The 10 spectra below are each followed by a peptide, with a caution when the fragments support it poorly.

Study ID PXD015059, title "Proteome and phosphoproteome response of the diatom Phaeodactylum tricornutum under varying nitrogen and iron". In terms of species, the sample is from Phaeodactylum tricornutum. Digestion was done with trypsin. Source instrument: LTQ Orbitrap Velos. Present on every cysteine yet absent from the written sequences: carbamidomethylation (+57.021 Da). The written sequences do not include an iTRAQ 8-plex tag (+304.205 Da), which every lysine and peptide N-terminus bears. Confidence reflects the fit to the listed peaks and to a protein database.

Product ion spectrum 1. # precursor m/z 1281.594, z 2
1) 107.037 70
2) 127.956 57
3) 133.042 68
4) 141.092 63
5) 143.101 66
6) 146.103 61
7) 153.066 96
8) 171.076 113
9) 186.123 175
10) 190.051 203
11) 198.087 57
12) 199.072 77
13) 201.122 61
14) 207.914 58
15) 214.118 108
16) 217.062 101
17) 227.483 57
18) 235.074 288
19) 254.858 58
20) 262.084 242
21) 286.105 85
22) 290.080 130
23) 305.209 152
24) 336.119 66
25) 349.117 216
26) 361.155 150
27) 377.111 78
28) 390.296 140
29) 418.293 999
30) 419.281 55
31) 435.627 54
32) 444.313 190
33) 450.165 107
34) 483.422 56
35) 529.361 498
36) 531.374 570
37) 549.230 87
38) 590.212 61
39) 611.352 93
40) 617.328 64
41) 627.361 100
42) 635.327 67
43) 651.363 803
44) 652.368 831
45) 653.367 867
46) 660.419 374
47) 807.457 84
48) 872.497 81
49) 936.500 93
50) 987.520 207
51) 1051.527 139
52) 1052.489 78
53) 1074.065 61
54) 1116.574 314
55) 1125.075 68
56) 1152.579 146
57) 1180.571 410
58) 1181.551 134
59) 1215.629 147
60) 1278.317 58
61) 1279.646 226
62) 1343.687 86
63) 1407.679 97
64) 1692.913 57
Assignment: ILEM(ox)EDEVQSCEVTSM(ox)NVL
Confidence in the match: probable, 85%
Interpreted peaks: 418.293 is b1 | 531.374 is b2 | 660.419 is b3 | 807.457 is b4 | 936.500 is b5 | 1051.527 is b6 | 1180.571 is b7 | 1279.646 is b8 | 1407.679 is b9 | 872.497 is b5-CH4SO | 1116.574 is b7-CH4SO | 390.296 is a1 | 1152.579 is a7 | 336.119 is TSM(ox) internal | 349.117 is SM(ox)N internal | 361.155 is M(ox)NV internal | 377.111 is SCE internal | 450.165 is TSM(ox)N internal | 133.042 is immonium C(cam)

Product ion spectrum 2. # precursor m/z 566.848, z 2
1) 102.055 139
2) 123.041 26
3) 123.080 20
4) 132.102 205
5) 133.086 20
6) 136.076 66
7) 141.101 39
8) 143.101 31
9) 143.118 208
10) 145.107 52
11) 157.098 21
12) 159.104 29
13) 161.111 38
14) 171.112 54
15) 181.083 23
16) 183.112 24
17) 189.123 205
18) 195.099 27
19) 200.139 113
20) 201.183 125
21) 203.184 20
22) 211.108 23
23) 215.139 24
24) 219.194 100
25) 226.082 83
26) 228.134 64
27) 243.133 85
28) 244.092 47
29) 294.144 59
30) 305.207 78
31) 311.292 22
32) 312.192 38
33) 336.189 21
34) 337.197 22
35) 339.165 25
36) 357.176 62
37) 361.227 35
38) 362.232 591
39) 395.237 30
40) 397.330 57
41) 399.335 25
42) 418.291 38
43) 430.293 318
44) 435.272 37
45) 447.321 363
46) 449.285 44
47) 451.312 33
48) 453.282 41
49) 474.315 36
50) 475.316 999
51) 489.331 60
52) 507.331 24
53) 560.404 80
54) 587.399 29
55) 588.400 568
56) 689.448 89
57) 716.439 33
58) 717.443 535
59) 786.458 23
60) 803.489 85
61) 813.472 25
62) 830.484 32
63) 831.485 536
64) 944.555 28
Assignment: GILENLGL
Confidence in the match: probable, 90%
Interpreted peaks: 132.102 is y1 | 189.123 is y2 | 362.232 is b1 | 475.316 is b2 | 588.400 is b3 | 717.443 is b4 | 831.485 is b5 | 171.112 is y2-H2O | 813.472 is b5-H2O | 447.321 is a2 | 560.404 is a3 | 689.448 is a4 | 803.489 is a5 | 200.139 is NL-CO internal | 215.139 is LE-CO internal | 226.082 is EN-H2O internal | 228.134 is NL internal | 243.133 is LE internal | 244.092 is EN internal | 339.165 is LEN-H2O internal | 357.176 is LEN internal | 102.055 is immonium E

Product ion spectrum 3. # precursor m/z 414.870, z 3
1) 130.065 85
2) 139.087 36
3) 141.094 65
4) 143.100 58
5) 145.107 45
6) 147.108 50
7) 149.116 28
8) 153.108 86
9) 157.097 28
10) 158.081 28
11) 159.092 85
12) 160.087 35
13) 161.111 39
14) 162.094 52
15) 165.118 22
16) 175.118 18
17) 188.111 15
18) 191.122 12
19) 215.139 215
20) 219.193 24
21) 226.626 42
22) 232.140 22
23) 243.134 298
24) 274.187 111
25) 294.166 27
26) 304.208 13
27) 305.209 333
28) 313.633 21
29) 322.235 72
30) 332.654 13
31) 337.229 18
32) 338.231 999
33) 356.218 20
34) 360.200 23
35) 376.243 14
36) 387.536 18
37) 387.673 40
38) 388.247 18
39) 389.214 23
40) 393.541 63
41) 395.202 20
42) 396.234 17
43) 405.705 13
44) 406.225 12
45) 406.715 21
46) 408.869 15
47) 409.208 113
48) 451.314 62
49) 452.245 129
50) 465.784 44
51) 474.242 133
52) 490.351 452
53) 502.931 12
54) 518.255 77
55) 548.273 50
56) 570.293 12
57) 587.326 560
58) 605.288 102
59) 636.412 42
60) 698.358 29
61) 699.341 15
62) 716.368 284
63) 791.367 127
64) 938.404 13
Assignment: M(ox)WSEDVR
Confidence in the match: probable, 85%
Interpreted peaks: 175.118 is y1 | 274.187 is y2 | 389.214 is y3 | 518.255 is y4 | 605.288 is y5 | 791.367 is y6 | 452.245 is b1 | 387.673 is y6-NH3^2 | 393.541 is parent-CH4SO^3 | 408.869 is parent-H2O^3 | 159.092 is immonium W

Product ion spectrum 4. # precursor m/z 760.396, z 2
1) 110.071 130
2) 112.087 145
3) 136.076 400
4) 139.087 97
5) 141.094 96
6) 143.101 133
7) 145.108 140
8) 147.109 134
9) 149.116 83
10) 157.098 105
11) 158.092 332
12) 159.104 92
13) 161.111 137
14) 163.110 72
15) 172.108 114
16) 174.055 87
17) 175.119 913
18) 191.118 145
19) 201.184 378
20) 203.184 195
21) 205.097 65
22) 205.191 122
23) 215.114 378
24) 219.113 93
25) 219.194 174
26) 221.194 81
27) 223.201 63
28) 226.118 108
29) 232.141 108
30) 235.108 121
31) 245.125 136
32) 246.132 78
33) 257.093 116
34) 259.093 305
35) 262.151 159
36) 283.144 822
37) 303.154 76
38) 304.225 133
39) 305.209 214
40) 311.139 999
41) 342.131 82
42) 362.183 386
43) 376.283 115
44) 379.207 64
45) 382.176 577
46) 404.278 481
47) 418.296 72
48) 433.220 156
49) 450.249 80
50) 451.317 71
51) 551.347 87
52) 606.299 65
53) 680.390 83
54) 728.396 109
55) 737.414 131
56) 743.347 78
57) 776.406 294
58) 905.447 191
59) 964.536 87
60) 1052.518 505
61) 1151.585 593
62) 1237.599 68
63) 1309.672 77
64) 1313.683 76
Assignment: VFEGINFM(ox)SR
Confidence in the match: probable, 95%
Interpreted peaks: 175.119 is y1 | 262.151 is y2 | 404.278 is b1 | 551.347 is b2 | 680.390 is b3 | 737.414 is b4 | 964.536 is b6 | 158.092 is y1-NH3 | 245.125 is y2-NH3 | 606.299 is y5-CH4SO | 776.406 is y7-CH4SO | 905.447 is y8-CH4SO | 1052.518 is y9-CH4SO | 376.283 is a1 | 728.396 is parent-CH4SO^2 | 112.087 is immonium R-NH3 | 305.209 is tag ion

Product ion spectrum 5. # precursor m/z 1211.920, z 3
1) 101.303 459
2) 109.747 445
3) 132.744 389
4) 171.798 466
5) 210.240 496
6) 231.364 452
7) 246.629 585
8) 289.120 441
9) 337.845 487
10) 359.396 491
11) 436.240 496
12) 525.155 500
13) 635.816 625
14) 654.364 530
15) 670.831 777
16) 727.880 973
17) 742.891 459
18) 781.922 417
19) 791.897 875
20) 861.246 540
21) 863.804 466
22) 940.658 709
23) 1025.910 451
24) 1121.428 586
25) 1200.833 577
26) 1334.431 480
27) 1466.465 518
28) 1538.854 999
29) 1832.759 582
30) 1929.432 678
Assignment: unassigned

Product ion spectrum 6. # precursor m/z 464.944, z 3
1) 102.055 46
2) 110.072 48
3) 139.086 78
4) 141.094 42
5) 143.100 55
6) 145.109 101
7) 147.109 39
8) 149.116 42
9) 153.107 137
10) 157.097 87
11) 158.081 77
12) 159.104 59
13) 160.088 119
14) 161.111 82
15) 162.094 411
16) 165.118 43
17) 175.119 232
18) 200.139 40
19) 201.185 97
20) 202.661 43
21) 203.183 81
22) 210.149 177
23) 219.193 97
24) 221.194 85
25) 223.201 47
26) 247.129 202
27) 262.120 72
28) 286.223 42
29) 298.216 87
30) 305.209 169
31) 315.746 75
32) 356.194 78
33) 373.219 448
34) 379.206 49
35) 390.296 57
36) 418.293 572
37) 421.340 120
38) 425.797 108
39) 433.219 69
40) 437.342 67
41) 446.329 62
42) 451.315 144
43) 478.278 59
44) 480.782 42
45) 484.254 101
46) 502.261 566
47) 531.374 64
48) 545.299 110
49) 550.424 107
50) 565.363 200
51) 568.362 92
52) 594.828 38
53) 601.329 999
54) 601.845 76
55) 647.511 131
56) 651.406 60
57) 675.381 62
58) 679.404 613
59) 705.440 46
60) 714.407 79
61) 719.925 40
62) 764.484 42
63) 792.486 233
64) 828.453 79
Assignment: LFNIVEPTR
Confidence in the match: confident, 98%
Interpreted peaks: 175.119 is y1 | 373.219 is y3 | 502.261 is y4 | 601.329 is y5 | 714.407 is y6 | 828.453 is y7 | 418.293 is b1 | 565.363 is b2 | 679.404 is b3 | 792.486 is b4 | 356.194 is y3-NH3 | 484.254 is y4-H2O | 390.296 is a1 | 651.406 is a3 | 262.120 is FN internal | 102.055 is immonium E | 305.209 is tag ion

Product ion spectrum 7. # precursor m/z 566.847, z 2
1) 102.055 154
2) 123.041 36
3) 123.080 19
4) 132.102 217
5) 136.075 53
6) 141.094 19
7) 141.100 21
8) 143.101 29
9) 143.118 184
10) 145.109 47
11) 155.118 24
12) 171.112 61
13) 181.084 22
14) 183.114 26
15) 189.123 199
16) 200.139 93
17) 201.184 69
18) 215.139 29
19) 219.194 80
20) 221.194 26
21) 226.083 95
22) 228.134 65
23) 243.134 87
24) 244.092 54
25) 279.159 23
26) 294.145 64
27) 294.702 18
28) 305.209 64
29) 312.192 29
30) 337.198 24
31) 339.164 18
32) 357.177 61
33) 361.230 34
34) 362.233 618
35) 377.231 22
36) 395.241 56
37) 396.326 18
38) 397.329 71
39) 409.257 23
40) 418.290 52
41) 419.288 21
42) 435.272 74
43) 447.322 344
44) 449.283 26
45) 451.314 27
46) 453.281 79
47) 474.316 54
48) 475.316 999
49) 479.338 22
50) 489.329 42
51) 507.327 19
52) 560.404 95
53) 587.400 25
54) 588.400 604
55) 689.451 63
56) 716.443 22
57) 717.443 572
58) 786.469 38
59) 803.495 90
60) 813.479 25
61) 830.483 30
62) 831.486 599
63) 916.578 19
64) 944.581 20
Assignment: GILENLGL
Confidence in the match: probable, 90%
Interpreted peaks: 132.102 is y1 | 189.123 is y2 | 362.233 is b1 | 475.316 is b2 | 588.400 is b3 | 717.443 is b4 | 831.486 is b5 | 171.112 is y2-H2O | 813.479 is b5-H2O | 447.322 is a2 | 560.404 is a3 | 689.451 is a4 | 803.495 is a5 | 200.139 is NL-CO internal | 215.139 is LE-CO internal | 226.083 is EN-H2O internal | 228.134 is NL internal | 243.134 is LE internal | 244.092 is EN internal | 339.164 is LEN-H2O internal | 357.177 is LEN internal | 102.055 is immonium E

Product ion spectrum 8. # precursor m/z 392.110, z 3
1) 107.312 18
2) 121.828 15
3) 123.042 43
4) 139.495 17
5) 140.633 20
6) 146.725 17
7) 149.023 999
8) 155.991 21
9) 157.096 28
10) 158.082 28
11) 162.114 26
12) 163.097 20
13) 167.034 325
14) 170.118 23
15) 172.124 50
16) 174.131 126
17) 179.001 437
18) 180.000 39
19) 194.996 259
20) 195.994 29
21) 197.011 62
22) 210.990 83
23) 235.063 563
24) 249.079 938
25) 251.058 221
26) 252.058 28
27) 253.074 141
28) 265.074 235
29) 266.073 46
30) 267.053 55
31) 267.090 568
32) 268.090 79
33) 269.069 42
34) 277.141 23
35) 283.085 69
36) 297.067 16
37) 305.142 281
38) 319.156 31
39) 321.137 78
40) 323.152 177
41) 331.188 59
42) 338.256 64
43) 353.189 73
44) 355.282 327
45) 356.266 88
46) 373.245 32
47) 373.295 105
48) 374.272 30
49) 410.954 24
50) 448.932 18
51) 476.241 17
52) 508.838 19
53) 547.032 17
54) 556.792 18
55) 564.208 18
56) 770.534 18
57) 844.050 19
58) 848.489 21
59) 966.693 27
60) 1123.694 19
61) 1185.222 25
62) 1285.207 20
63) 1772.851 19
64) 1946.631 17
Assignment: no peptide assigned

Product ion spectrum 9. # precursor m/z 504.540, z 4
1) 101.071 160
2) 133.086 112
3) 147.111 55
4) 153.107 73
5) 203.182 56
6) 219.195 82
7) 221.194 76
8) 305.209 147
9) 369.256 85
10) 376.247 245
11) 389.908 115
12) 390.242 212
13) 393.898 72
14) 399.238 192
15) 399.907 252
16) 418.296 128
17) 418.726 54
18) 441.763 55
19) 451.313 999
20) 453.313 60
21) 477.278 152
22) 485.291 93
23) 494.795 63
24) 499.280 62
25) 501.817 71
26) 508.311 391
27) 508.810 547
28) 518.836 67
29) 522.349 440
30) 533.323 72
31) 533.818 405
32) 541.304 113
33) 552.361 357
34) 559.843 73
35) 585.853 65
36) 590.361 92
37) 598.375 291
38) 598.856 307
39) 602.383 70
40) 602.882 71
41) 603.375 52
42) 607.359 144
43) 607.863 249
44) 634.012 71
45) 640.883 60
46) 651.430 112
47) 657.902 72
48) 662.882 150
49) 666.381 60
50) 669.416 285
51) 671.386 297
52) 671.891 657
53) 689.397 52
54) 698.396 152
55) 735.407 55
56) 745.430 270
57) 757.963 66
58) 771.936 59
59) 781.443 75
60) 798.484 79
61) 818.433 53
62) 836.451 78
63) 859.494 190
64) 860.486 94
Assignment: APFDTILAQM(ox)KR
Confidence in the match: probable, 85%
Interpreted peaks: 441.763 is y4^2 | 477.278 is y5^2 | 533.818 is y6^2 | 590.361 is y7^2 | 640.883 is y8^2 | 698.396 is y9^2 | 771.936 is y10^2 | 376.247 is b1 | 735.407 is b4 | 836.451 is b5 | 501.817 is y6-CH4SO^2 | 689.397 is y9-H2O^2 | 818.433 is b5-H2O | 101.071 is immonium Q

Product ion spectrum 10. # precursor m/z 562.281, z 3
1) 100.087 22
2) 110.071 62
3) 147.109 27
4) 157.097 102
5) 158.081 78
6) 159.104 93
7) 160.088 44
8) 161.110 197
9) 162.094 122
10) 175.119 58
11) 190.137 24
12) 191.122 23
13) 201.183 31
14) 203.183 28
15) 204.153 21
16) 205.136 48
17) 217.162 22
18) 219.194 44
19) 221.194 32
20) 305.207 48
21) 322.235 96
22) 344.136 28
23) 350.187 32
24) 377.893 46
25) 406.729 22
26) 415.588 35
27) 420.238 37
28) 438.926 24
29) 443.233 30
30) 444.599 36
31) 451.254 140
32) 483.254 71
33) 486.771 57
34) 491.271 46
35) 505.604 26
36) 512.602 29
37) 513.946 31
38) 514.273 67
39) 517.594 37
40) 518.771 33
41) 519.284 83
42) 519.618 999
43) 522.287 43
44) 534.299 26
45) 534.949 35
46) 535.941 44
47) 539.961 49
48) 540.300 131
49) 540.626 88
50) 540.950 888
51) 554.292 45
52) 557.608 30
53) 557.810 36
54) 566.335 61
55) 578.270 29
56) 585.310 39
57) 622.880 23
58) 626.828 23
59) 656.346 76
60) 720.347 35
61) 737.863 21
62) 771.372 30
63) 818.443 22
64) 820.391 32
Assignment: unassigned